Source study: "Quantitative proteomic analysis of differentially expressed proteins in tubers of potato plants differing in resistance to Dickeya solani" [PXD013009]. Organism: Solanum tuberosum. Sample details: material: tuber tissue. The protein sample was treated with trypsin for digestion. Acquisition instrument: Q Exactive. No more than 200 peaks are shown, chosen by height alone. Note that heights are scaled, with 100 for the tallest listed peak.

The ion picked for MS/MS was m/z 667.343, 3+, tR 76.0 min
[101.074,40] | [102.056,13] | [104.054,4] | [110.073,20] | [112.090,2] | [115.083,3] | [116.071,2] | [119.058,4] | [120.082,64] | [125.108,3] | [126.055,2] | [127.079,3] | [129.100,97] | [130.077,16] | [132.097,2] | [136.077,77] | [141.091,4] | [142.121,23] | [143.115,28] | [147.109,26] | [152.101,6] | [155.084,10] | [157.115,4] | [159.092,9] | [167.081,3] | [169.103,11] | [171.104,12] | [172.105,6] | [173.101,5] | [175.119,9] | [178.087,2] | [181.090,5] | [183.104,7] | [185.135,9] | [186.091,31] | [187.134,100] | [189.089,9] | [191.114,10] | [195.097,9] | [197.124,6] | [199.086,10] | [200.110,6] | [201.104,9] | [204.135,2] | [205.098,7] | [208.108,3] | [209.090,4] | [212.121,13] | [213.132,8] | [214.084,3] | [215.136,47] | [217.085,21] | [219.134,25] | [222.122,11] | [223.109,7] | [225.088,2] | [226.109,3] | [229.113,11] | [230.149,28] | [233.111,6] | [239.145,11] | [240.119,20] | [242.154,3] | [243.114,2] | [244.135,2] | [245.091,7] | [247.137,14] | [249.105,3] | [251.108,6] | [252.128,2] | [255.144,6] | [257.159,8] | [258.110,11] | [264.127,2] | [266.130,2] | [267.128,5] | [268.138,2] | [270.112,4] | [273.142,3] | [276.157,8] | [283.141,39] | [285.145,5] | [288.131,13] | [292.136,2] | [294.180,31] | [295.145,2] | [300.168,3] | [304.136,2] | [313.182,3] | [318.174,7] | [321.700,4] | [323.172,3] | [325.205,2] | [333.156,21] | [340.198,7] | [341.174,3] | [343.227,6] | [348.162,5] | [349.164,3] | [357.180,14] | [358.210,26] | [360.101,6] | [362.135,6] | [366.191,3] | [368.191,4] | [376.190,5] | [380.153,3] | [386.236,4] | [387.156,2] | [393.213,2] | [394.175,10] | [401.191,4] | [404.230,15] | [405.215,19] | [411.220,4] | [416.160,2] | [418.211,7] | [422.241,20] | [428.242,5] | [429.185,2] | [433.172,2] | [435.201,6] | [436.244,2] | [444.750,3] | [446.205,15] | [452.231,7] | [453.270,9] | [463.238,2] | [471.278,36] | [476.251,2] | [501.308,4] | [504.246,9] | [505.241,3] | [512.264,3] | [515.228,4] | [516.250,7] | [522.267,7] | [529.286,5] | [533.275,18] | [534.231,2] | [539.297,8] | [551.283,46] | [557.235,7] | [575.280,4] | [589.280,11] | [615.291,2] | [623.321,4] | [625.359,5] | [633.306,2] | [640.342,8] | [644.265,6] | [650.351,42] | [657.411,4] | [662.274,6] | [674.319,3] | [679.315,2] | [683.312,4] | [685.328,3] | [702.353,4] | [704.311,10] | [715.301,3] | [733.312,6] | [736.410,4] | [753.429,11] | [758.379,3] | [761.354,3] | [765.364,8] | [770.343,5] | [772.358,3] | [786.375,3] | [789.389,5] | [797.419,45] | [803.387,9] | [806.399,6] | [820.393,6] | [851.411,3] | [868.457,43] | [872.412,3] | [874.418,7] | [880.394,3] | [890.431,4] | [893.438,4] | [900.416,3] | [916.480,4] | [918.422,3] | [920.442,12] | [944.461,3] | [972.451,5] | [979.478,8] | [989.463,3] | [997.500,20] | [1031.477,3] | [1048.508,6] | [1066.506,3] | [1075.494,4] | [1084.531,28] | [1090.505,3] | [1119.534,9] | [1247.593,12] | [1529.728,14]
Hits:
1. ITKQPGQYSEAFVEQFK (prob. 0.99)
Mods: none; Backbone bonds with an ion: 12 of 16; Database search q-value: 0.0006; Protein's organism: Solanum tuberosum; Measured neutral mass: 1999.007 Da
Fragment assignments:
m/z 294.180: y2
m/z 422.241: y3
m/z 551.283: y4
m/z 650.351: y5
m/z 797.419: y6
m/z 868.457: y7
m/z 997.500: y8
m/z 1084.531: y9
m/z 1247.593: y10
m/z 1529.728: y13
m/z 765.364: y13^2
m/z 893.438: y15^2
m/z 215.136: b2
m/z 625.359: b6
m/z 753.429: b7
m/z 916.480: b8
m/z 404.230: y3-18
m/z 405.215: y3-17
m/z 533.275: y4-18
m/z 979.478: y8-18
m/z 615.291: y10-18^2
m/z 820.393: y14-18^2
m/z 283.141: int(QPG)
m/z 340.198: int(TKQ-18)
m/z 357.180: int(VEQ)
m/z 358.210: int(TKQ)
m/z 376.190: int(FVE)
m/z 446.205: int(PGQY)
m/z 504.246: int(FVEQ)
m/z 662.274: int(PGQYSE)
m/z 102.056: Imm-E
m/z 120.082: Imm-F
m/z 136.077: Imm-Y